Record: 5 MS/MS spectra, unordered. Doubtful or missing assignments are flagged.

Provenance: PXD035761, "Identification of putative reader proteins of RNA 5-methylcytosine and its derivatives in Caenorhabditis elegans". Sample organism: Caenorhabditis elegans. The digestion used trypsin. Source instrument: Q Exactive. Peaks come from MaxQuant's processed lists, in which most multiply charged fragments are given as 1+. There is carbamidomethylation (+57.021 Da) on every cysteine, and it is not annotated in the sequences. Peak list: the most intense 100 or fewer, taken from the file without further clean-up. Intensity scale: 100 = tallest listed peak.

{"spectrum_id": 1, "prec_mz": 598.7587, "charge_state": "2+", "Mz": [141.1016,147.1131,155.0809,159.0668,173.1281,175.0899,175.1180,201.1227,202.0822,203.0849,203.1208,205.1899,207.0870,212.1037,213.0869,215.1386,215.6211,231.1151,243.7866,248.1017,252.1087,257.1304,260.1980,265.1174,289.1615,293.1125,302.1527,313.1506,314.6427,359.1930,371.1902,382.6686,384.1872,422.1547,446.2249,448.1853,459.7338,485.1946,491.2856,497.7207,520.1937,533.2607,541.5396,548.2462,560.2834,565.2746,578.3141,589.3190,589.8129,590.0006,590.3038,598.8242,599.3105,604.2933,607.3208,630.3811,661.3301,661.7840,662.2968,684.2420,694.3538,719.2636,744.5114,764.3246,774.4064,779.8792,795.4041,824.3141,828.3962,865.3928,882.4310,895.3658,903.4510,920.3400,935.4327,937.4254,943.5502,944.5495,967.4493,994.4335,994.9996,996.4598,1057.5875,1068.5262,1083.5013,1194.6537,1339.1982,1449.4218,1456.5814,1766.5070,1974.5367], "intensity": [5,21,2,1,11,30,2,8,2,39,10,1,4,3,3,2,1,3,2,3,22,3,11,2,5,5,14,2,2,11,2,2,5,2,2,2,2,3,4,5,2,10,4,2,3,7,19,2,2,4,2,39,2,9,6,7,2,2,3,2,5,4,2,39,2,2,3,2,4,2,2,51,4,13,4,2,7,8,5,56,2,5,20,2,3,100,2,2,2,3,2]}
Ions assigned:
y1 +K	147.1131
y3 +PD	359.1930
y4 +S	446.2249
y5 +S	533.2607
y6 +A	604.2933
y7 +C	764.3246
y7 2+	382.6686
y8 +M	895.3658
y8 2+	448.1853
y9 +V	994.4335
y9 2+	497.7207
b2 +AM	203.0849
b3 +V	302.1527
a2	175.0899
int(MV-CO)	203.1208
int(PD)	213.0869
int(MV)	231.1151
Peptide call: AMVMCASSPDK
Match confidence: almost certain
Formula: C47H81N13O17S3 | Calculated mass: 1195.5036 Da | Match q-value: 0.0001 | Protein's organism: Caenorhabditis elegans | Precursor neutral mass: 1195.503 Da

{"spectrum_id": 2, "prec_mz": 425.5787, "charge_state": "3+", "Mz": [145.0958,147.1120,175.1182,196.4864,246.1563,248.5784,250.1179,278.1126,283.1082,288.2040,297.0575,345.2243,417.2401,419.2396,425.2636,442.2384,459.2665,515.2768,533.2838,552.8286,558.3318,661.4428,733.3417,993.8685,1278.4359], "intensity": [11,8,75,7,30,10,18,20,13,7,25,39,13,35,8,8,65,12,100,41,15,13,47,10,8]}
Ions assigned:
y1 +R	175.1182
y2 +A	246.1563
y3 +V	345.2243
y4 +N	459.2665
y5 +V	558.3318
y4-NH3	442.2384
Peptide call: KLDVFNVNVAR
Match confidence: almost certain
Formula: C57H95N17O16 | Calculated mass: 1273.7143 Da | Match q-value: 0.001 | Protein's organism: Caenorhabditis elegans | Precursor neutral mass: 1273.714 Da

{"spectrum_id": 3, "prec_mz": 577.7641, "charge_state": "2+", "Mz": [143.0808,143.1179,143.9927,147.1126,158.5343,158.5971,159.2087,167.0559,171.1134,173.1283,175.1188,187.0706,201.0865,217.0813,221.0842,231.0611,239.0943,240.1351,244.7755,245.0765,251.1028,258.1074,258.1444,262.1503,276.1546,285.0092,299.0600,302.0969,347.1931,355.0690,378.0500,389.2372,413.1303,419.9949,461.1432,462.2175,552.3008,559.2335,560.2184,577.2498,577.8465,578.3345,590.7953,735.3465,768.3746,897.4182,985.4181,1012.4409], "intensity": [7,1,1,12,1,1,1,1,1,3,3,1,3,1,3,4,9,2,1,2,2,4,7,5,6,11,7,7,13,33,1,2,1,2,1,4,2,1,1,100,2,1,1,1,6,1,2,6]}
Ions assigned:
y1 +K	147.1126
y2 +E	276.1546
y3 +I	389.2372
y4 +Y	552.3008
y6 +TD	768.3746
y7 +E	897.4182
y8 +D	1012.4409
b2 +AA	143.0808
b3 +D	258.1074
y2-H2O	258.1444
Peptide call: AADETDYIEK
Match confidence: almost certain
Formula: C49H75N11O21 | Calculated mass: 1153.5139 Da | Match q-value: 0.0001 | Protein's organism: Caenorhabditis elegans | Precursor neutral mass: 1153.514 Da

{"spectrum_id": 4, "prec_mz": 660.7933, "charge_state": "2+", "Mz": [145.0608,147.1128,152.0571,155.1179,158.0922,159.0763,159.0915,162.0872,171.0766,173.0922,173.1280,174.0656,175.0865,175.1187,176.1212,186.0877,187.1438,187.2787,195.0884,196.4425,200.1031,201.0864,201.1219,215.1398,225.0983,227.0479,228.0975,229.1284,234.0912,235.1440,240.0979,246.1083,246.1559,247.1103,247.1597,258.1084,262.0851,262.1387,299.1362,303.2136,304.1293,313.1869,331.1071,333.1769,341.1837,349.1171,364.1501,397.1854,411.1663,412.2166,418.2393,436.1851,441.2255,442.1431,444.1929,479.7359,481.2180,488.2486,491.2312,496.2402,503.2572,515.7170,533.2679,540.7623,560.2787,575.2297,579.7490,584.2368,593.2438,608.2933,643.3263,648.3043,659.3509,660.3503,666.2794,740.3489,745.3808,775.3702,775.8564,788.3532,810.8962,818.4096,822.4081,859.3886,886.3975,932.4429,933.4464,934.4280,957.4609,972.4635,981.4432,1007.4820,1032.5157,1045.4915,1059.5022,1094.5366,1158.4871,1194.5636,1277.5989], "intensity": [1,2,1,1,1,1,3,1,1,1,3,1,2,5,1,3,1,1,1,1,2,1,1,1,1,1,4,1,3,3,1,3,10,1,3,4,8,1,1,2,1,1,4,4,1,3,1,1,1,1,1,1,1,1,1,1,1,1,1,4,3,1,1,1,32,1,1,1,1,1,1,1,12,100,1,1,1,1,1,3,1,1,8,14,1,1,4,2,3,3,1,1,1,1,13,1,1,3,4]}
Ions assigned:
y1 +K	147.1128
y2 +D	262.1387
y3 +A	333.1769
y4 +Y	496.2402
y6 +EY	788.3532
y7 +A	859.3886
y8 +I	972.4635
y9 +S	1059.5022
b2 +TC	262.0851
b3 +S	349.1171
b3-H2O	331.1071
b4-H2O	444.1929
a2	234.0912
int(AEY)	364.1501
Peptide call: TCSIAEYYADK
Match confidence: almost certain
Formula: C57H85N13O21S | Calculated mass: 1319.5704 Da | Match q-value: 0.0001 | Protein's organism: Caenorhabditis elegans | Precursor neutral mass: 1319.572 Da

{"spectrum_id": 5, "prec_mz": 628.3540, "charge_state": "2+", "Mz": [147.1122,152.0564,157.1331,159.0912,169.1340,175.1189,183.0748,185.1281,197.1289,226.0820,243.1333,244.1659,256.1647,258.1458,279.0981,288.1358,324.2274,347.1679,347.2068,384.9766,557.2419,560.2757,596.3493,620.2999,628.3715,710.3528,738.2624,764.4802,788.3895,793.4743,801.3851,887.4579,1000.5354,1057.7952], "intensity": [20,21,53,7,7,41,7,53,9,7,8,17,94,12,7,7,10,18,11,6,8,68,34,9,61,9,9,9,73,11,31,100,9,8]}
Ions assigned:
y1 +K	147.1122
y9	1000.5354
b2 +AL	185.1281
b3 +A	256.1647
a2	157.1331
Peptide call: ALANQKVTDPAK
Match confidence: more likely than not
Precursor neutral mass: 1254.693 Da